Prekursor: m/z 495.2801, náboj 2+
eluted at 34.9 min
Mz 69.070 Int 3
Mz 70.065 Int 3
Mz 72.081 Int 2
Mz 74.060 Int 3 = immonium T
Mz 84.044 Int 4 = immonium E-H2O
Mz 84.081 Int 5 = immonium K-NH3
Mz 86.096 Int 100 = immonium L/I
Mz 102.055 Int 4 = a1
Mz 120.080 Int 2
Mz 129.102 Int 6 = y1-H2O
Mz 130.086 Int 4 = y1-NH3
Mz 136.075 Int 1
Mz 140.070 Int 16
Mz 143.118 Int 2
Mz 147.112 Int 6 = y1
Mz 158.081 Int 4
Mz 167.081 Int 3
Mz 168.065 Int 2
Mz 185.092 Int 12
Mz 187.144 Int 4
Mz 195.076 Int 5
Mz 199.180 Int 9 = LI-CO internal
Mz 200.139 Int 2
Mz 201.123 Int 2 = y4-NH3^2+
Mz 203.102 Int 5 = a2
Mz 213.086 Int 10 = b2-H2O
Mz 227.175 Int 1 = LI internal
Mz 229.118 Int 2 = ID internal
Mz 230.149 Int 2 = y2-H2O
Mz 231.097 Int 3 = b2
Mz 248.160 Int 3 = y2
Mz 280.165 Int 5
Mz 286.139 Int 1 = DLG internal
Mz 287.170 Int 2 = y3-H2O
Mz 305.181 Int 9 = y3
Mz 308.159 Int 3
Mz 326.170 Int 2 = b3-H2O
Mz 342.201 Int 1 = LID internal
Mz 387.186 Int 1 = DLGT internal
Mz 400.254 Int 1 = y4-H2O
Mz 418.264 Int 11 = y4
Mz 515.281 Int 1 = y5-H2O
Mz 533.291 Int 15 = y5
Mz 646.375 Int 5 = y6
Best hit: ETLIDLGTK
Reliability: 0.99
Competing matches: nothing close
PTMs: none; Chemical formula: C43H76N10O16; Theoretical neutral mass: 988.5441 Da; Share of listed intensity explained: 76%; Backbone bonds with an ion: 7 of 8; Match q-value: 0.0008; Precursor neutral mass: 988.546 Da

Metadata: Cleavage enzyme: trypsin. Fragmentation type: HCD.